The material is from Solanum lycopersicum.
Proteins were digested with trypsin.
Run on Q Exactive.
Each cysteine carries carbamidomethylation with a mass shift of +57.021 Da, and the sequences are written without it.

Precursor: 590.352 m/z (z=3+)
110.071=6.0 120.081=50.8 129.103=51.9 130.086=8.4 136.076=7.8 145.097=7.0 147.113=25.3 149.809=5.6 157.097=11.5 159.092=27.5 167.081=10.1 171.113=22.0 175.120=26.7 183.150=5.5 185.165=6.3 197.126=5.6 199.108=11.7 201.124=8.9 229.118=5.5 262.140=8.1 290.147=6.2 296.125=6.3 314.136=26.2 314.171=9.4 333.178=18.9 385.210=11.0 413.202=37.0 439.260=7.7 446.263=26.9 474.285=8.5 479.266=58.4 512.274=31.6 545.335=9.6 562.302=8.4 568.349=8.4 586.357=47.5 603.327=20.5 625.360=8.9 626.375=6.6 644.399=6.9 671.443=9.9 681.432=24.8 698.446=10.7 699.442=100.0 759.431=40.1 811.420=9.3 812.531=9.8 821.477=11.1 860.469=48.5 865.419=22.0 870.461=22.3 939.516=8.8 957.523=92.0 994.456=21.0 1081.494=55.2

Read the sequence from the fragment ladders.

The precursor's neutral mass is 1768.034 Da, given m/z 590.352 and charge 3+.

For the y series, read from the C-terminus and start from water plus a proton (19.018):
y1 147.113: +128.095 = K
y2 262.140: +115.027 = D
y3 333.178: +71.038 = A
y4 446.263: +113.085 = L/I
y5 545.335: +99.072 = V
y6 644.399: +99.064 = V
y7 759.431: +115.032 = D
y8 860.469: +101.038 = T
y9 957.523: +97.054 = P
How far from the last y ion to MH+? 811.52 = a gap, not read here

In the b series, reading runs from the N-terminus and begins at a proton (1.007):
b? 586.357: +585.350 = a gap, not read here
b? 699.442: +113.085 = L/I
b? 812.531: +113.089 = L/I

Putting the steps together: [585.350]LLPTDVVLADK. This is not a full sequence. Read L as L or I.

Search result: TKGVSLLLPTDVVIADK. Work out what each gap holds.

Gap 585.350 -> TKGVSL (585.349)
The whole peptide comes to 1768.035 Da, against 1768.034 measured.

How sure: confident, 99%
Fragment ions: {"129.103": "y1-H2O", "130.086": "y1-NH3", "147.113": "y1", "157.097": "int. GV", "171.113": "int. PT-CO", "199.108": "int. PT", "201.124": "int. SL", "262.140": "y2", "296.125": "int. PTD-H2O", "314.136": "int. PTD", "314.171": "int. DVV", "333.178": "y3", "413.202": "int. PTDV", "446.263": "y4", "479.266": "y9^2", "512.274": "int. PTDVV", "545.335": "y5", "568.349": "b6-H2O", "586.357": "b6", "625.360": "int. PTDVVI", "644.399": "y6", "671.443": "a7", "681.432": "b7-H2O", "699.442": "b7", "759.431": "y7", "812.531": "b8", "860.469": "y8", "939.516": "y9-H2O", "957.523": "y9"}